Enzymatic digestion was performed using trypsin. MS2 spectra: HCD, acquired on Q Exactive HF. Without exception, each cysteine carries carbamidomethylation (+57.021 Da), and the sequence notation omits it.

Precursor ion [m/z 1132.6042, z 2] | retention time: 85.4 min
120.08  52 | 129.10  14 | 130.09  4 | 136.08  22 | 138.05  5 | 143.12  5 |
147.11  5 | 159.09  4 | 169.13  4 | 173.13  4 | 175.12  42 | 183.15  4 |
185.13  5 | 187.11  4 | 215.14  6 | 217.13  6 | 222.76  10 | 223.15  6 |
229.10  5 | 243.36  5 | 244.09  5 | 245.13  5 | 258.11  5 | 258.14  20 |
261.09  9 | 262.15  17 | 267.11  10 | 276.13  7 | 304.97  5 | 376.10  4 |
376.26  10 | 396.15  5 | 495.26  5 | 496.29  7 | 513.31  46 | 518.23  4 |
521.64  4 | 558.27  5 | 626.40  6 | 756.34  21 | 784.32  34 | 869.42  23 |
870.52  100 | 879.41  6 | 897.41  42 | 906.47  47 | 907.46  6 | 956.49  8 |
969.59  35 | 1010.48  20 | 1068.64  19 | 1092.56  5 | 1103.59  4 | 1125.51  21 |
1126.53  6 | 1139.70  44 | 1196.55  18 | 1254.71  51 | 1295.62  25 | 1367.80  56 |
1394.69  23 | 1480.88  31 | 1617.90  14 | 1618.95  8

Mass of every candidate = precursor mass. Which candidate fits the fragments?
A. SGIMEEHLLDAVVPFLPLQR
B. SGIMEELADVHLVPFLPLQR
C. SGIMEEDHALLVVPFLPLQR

Candidate A: SGIMEEHLLDAVVPFLPLQR. How many b and y ions match? 18 for A, 9 for B and 11 for C.

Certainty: 0.99
Peak annotations: 870.52 = y7, 1367.80 = y12, 120.08 = imm(F), 1254.71 = y11, 513.31 = y4, 1139.70 = y10, 897.41 = b8, 175.12 = y1, 969.59 = y8, 784.32 = b7, 1480.88 = y13, 1295.62 = b12, 1394.69 = b13, 869.42 = a8, 1125.51 = b10, 756.34 = a7, 1010.48 = b9, 258.14 = b3, 1068.64 = y9, 1196.55 = b11, 267.11 = int(EH), 261.09 = int(ME), 496.29 = y4-NH3, 879.41 = b8-H2O, 626.40 = y5, 396.15 = int(EEH), 245.13 = int(IM)